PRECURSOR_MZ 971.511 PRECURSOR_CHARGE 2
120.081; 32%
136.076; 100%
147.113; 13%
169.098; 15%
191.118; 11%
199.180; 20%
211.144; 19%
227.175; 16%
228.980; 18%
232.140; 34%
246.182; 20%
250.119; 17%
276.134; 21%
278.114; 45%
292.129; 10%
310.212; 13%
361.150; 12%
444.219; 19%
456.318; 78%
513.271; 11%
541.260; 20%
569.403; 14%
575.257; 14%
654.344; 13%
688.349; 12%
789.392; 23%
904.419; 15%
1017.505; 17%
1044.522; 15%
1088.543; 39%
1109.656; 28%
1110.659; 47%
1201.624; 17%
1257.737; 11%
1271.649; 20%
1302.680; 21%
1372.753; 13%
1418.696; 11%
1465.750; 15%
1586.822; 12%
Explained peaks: 147.113: y1 | 688.349: y6 | 1044.522: y9 | 1271.649: y12 | 227.175: b2 | 1465.750: b14-NH3 | 199.180: a2 | 120.081: immonium F
Possible sequences:
* LLEPAFGGINLEDIESPK, 90%
Modifications: none
Measured neutral mass: 1941.007 Da
Another precursor seems to contribute: FAGAEYTIALDTIMPDGR/2 at m/z 970.97, with 232.140: y2 | 276.134: b3 | 444.219: y4 | 575.257: y5 | 789.392: y7 | 904.419: y8 | 1017.505: y9 | 1088.543: y10 | 1201.624: y11 | 1302.680: y12

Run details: Sample details: organism: Metallosphaera javensis; material: whole cells; treatment: none (host monoculture). Proteolytic enzyme: trypsin. Fragmentation was carried out by HCD, with Orbitrap Exploris 480 as the instrument.